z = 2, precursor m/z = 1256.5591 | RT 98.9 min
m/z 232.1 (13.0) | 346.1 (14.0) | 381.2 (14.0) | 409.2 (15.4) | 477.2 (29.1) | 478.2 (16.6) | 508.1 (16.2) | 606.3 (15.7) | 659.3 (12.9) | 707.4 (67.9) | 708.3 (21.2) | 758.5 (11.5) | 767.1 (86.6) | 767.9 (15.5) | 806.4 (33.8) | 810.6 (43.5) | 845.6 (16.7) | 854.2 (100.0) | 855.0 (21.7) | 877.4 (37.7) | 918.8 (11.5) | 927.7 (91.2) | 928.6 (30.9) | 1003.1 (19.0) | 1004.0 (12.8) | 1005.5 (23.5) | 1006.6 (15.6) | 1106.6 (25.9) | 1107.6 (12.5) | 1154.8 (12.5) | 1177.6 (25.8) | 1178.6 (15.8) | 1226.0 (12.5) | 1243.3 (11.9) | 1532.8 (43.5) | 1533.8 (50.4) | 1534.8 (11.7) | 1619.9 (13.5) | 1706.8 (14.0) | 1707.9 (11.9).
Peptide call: GFGFVC[+47.9847]FSSPEEATKAVTEMNGR
Confidence: 90%
Other contenders: none close
Modifications: trioxidation on C6
Elemental formula: C107H162N28O38S2
Calculated monoisotopic mass: 2511.1046 Da
Matched intensity: 83%
Measured neutral mass: 2511.104 Da
Order not shown by the fragments: G1-F2, G3-F4, F7-S8, P10-E12, G22-R23
Labelled peaks: y2 232.1, y3 346.1, a4 381.2, b4 409.2, y4 477.2, b5 508.1, y5 606.3, b6 659.3, y6 707.4, y6 13C 708.3, y14++ 767.1, y7 806.4, y15++ 810.6, y16++ or b16++ 854.2, y8 877.4, y17++ 927.7, y18++ 1003.1, y9 1005.5, y9 13C 1006.6, y10 1106.6, y10 13C 1107.6, y21++ 1154.8, y11 1177.6, y11 13C 1178.6, y14 1532.8, y14 13C 1533.8, y15 1619.9, y16 or b16 1706.8

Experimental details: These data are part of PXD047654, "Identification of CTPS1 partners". The origin of the sample is Homo sapiens. Experimental condition: strain: HEK293T; material: cells; extract: GFP-Trap immunoprecipitate, on-bead tryptic digest. The proteins were cleaved with trypsin. Which instrument and fragmentation? Orbitrap Fusion and HCD. Fragment masses are of low resolution, good to about 0.5 m/z.